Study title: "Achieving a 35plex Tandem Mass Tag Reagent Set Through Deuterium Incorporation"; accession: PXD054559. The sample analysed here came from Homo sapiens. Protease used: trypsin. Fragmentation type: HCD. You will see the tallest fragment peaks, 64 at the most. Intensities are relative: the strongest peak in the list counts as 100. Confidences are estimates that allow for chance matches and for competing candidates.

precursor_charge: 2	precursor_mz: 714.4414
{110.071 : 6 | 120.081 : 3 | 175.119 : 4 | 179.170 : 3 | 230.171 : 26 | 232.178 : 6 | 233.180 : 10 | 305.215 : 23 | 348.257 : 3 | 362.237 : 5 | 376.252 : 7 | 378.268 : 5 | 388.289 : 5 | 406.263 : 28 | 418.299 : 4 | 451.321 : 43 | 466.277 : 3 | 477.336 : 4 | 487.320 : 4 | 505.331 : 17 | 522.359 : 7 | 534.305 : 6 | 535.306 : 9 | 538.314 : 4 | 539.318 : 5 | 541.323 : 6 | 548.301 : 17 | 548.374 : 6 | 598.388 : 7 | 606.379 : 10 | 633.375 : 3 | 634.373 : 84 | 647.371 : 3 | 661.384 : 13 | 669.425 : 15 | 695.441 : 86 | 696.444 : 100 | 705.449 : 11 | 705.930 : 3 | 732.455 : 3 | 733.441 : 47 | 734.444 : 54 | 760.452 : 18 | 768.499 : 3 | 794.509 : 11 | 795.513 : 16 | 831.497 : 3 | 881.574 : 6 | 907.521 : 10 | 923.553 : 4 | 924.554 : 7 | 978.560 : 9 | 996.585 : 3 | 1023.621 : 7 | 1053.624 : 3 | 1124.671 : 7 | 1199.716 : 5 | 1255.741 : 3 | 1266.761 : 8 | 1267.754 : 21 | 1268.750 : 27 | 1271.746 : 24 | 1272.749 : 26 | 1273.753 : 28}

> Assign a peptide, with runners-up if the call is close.
(tmtpro)-TVEVPFK(tmtpro)
ID confidence: 0.99

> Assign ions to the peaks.
120.081 → F immonium
305.215 → intact tag
378.268 → a1+
406.263 → b1+
451.321 → y1+
477.336 → a2+
487.320 → b2-H2O+
505.331 → b2+
598.388 → y2+
606.379 → a3+
634.373 → b3+
695.441 → y3+
705.449 → a4+
705.930 → prec-NH3++
733.441 → b4+
794.509 → y4+
923.553 → y5+

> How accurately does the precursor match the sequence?
The expected m/z is 714.4413, making the error +0.1 ppm.